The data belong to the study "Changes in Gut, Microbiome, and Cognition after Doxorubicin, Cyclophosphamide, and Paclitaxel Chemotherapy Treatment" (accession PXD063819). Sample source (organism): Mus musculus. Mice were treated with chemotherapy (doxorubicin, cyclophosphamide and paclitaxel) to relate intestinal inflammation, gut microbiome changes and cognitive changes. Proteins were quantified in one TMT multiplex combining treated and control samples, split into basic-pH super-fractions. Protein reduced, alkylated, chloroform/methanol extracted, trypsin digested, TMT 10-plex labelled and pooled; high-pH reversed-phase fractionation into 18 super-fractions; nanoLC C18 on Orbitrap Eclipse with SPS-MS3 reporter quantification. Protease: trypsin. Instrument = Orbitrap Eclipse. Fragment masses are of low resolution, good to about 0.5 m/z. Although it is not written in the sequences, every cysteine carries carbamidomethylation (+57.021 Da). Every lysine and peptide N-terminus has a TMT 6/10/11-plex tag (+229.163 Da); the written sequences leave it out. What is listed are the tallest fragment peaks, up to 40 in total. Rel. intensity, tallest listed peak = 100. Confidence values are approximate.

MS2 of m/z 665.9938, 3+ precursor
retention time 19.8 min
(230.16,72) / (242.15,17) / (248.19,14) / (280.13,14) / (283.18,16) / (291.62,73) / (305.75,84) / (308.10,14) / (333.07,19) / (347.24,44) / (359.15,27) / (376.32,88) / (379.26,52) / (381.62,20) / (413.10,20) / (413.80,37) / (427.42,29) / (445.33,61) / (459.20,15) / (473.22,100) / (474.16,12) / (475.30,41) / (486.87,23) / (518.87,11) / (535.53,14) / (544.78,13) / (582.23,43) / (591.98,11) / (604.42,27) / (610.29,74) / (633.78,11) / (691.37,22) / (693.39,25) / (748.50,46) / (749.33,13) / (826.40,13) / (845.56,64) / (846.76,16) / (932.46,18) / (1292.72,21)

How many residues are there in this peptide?
Residues: 13.

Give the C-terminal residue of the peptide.
Lysine (K)

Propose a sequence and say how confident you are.
* ENHM(ox)CFSPGSEVK, confident, 99%

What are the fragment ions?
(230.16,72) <n/a> / (242.15,17) <n/a> / (248.19,14) <n/a> / (280.13,14) <n/a> / (283.18,16) <n/a> / (291.62,73) <n/a> / (305.75,84) <b3++> / (308.10,14) <n/a> / (333.07,19) <n/a> / (347.24,44) <n/a> / (359.15,27) <b1+> / (376.32,88) <y1+> / (379.26,52) <b4++> / (381.62,20) <n/a> / (413.10,20) <n/a> / (413.80,37) <n/a> / (427.42,29) <n/a> / (445.33,61) <a2+> / (459.20,15) <b5++> / (473.22,100) <b2+> / (474.16,12) <b2+ M+1> / (475.30,41) <y2+> / (486.87,23) <n/a> / (518.87,11) <n/a> / (535.53,14) <n/a> / (544.78,13) <n/a> / (582.23,43) <a3+> / (591.98,11) <n/a> / (604.42,27) <y3+> / (610.29,74) <b3+> / (633.78,11) <n/a> / (691.37,22) <y4+> / (693.39,25) <n/a> / (748.50,46) <y5+> / (749.33,13) <y5+ M+1> / (826.40,13) <n/a> / (845.56,64) <y6+> / (846.76,16) <y6+ M+1> / (932.46,18) <y7+> / (1292.72,21) <n/a>

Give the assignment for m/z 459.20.
The peak at m/z 459.20 is b5++: the first 5 residues (ENHMC), charge 2+.

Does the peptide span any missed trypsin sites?
None present.

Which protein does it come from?
Galectin-2 (Lgals2, Q9CQW5), residues 71 to 83.